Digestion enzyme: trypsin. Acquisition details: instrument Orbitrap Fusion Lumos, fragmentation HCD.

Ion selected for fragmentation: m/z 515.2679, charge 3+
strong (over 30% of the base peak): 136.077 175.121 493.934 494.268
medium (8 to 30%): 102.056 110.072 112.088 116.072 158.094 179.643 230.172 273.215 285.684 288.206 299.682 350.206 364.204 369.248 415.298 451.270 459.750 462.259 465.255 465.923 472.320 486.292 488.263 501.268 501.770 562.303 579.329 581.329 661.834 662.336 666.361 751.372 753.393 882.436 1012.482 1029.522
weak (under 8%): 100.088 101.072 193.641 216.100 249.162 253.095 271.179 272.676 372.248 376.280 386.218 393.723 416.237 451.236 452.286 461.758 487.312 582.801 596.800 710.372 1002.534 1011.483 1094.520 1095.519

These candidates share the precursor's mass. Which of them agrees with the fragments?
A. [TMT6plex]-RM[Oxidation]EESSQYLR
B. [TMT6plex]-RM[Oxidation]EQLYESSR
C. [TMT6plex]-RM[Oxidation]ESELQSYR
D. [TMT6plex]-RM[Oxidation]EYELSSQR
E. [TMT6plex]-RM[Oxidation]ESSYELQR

Choose A, [TMT6plex]-RM[Oxidation]EESSQYLR.

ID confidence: 0.99
Labelled peaks: y1 175.121; y2 288.206; y3 451.270; y4 579.329; y5 666.361; y6 753.393; y7 882.436; y8 1011.483; b1^2 193.641; y1-NH3 158.094; y2-NH3 271.179; y4-NH3 562.303; y9-CH4SO 1094.520; b7-CH4SO 1029.522; p-CH4SO^3 493.934; Imm-Q 101.072; Imm-E 102.056; Imm-R-NH3 112.088; Imm-Y 136.077; cleaved tag 230.172; p-CH4SO^3 13C 494.268; y9-CH4SO 13C 1095.519